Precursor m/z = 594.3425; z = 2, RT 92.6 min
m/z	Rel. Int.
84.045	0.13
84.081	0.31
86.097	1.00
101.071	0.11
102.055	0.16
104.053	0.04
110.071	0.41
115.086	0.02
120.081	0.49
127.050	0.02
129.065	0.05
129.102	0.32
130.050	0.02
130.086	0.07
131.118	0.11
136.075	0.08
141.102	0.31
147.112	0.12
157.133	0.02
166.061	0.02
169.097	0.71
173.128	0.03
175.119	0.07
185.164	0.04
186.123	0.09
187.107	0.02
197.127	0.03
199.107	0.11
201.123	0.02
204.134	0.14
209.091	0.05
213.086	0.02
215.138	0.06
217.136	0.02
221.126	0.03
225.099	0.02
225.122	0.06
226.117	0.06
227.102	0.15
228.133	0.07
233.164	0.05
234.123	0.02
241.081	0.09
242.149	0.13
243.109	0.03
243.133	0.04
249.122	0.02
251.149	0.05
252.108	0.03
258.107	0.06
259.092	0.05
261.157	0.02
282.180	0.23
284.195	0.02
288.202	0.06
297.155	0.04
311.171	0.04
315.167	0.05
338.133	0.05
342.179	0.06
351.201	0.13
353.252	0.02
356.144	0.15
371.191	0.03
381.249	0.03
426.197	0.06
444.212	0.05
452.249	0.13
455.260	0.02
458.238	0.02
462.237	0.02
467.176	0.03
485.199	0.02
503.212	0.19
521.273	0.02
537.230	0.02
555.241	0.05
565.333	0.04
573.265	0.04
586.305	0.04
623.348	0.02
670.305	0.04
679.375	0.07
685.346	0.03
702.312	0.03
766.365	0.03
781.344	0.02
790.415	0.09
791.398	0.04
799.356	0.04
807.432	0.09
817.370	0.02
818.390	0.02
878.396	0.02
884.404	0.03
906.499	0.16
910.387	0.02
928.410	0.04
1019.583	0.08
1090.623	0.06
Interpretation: PAIVQNITFGK (very high, 99%)
Calculated monoisotopic mass: 1186.6710 Da
Matched intensity: 59%
Bond coverage: 10 of 10
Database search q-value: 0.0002
Protein: Muskelin (Mkln1, O89050)
Residues: 65-75
Organism: Mus musculus
Observed mass: 1186.670 Da
Stretches of unproven order: none
Peak annotations: y(1) 147.112; y(2) 204.134; y(3) 351.201; y(4) 452.249; y(5) 565.333; y(6) 679.375; y(7) 807.432; y(8) 906.499; y(9) 1019.583; y(10) 1090.623; b(2) 169.097; b(3) 282.180; b(4) 381.249; b(6) 623.348; y(1)-18 129.102; y(1)-17 130.086; y(2)-18 186.123; y(2)-17 187.107; a(2) 141.102; a(4) 353.252; internal-IT-18 197.127; internal-IT 215.138; internal-TF-28 221.126; internal-VQ 228.133; internal-QN 243.109; internal-TF 249.122; internal-AIV 284.195; internal-IVQN 455.260; immonium Q-17 84.045; immonium K-17 84.081; immonium L/I 86.097; immonium Q 101.071; immonium F 120.081

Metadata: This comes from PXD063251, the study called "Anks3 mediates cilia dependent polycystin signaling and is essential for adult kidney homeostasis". Taxon: Mus musculus. Conditions of this sample: strain: Pkd1 flox/flox; Pax8rtTA; TetOCre; material: primary kidney cell culture; extract: anti-Anks3 immunoprecipitate, 75 kDa gel band. The protein sample was treated with trypsin for digestion. Analysis was carried out on Q Exactive Plus.